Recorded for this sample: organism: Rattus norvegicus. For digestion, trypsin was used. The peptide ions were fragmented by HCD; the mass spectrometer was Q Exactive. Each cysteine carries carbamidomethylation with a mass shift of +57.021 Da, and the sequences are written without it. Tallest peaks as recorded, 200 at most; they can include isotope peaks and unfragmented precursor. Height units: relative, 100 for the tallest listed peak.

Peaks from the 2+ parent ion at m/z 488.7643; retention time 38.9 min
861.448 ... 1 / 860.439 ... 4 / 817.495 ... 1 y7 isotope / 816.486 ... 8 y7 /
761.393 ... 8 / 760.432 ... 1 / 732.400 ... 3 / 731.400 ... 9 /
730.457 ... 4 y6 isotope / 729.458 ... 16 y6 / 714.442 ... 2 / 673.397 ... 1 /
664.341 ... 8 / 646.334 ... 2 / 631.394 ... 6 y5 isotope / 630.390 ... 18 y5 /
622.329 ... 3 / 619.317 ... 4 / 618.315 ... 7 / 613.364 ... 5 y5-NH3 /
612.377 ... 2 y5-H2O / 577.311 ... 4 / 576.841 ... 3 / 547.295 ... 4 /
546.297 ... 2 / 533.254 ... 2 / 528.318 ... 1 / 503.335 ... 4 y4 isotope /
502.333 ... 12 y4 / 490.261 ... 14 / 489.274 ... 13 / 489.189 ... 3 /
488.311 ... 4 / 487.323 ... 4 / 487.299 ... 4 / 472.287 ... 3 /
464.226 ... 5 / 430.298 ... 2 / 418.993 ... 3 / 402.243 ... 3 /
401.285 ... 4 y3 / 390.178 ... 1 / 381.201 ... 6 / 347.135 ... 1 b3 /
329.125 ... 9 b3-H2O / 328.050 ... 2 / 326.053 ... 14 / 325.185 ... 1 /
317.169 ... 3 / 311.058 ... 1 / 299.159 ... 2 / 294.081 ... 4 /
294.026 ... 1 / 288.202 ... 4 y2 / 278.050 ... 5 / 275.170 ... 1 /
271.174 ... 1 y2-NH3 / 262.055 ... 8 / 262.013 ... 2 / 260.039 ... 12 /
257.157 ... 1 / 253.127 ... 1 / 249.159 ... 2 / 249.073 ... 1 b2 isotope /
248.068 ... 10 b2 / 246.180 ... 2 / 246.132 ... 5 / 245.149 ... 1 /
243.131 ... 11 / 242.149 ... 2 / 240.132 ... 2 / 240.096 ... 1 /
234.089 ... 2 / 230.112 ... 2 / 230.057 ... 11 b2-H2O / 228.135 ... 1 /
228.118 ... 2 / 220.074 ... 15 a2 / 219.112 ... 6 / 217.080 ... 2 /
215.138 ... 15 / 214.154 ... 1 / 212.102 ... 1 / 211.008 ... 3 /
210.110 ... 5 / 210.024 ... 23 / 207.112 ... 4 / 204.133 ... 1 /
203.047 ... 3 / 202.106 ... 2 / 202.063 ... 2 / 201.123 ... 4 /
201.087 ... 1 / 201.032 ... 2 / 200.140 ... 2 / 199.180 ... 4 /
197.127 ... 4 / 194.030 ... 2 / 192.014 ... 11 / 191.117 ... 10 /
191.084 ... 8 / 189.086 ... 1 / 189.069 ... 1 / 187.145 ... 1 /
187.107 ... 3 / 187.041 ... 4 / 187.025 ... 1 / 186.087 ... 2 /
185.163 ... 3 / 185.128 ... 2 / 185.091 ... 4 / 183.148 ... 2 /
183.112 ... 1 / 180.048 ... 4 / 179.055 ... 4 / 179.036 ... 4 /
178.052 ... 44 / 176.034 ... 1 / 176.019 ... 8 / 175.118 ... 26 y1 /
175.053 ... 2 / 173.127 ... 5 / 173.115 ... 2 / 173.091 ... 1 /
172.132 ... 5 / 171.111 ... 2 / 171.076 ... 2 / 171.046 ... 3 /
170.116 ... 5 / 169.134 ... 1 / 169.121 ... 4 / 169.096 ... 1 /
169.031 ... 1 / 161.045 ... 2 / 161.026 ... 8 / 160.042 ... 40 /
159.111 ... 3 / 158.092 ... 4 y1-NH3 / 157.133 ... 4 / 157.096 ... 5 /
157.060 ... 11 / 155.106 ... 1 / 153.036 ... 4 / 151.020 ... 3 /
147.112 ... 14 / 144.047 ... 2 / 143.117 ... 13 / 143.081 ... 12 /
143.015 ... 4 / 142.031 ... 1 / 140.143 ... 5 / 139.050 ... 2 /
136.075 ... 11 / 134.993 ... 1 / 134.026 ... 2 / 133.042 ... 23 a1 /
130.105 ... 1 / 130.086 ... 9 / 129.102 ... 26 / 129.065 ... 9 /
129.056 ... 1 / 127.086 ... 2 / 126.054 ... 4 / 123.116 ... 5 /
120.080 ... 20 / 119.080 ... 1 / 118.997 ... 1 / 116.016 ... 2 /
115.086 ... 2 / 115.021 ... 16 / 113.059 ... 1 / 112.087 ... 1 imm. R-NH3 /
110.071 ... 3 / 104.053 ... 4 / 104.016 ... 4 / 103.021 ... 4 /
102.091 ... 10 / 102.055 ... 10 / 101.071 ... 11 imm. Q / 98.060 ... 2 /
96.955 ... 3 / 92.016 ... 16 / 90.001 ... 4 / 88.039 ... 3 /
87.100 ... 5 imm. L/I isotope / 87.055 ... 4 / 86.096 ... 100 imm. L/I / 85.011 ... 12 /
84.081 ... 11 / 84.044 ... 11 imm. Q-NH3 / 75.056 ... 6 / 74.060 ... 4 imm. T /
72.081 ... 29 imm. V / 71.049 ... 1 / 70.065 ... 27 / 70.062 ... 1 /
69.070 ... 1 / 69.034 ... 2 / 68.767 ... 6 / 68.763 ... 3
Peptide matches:
  CSVQTLLR - 99%
Mods: only the fixed ones | Molecular formula: C40H73N13O13S | Mass error: -3.2 ppm | Explained intensity: 29% | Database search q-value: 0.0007 | Order not shown by the fragments: none